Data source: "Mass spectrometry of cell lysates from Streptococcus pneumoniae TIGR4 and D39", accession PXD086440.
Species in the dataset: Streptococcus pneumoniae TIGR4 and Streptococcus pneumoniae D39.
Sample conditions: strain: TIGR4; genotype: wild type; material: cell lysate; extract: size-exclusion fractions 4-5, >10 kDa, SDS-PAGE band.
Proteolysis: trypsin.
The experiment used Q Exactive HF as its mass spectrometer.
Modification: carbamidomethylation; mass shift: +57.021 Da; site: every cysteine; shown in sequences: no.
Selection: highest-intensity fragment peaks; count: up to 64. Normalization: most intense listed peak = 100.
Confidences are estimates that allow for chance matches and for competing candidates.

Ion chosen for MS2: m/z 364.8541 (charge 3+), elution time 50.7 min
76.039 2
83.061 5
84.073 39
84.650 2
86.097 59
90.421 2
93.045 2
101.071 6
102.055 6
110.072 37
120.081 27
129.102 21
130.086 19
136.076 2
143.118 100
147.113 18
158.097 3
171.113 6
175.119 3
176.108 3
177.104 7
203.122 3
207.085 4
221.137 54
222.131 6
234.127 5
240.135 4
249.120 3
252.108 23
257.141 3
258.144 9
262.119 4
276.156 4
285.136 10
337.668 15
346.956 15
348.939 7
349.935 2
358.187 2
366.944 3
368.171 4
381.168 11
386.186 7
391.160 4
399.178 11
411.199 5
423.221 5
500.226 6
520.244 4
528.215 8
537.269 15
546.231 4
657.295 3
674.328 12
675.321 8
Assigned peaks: 147.113: y1+ +K | 276.156: y2+ +E | 423.221: y3+ +F | 537.269: y4+ +N | 674.328: y5+ +H | 337.668: y5++ | 411.199: y6++ +F | 171.113: b2+ +GI | 129.102: y1-H2O+ | 130.086: y1-NH3+ | 258.144: y2-H2O+ | 520.244: y4-NH3+ | 657.295: y5-NH3+ | 143.118: a2+ | 234.127: NF-CO internal | 252.108: HN internal | 257.141: FH-CO internal | 262.119: NF internal | 285.136: FH internal | 368.171: TFH-H2O internal | 386.186: TFH internal | 391.160: NFE internal | 399.178: FHN internal | 500.226: TFHN internal | 86.097: L/I immonium | 102.055: E immonium | 110.072: H immonium | 120.081: F immonium
Possible sequences:
- GITFHNFEK 99%
Mods: none
Elemental formula: C51H73N13O14
Precursor error: +0.4 ppm
Matched intensity: 68%
Bonds covered: 7 of 8
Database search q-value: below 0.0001
Source protein: Ribonucleoside-diphosphate reductase (nrdE, A0A0H2ZNG8)
Species: Streptococcus pneumoniae
Neutral mass: 1091.540 Da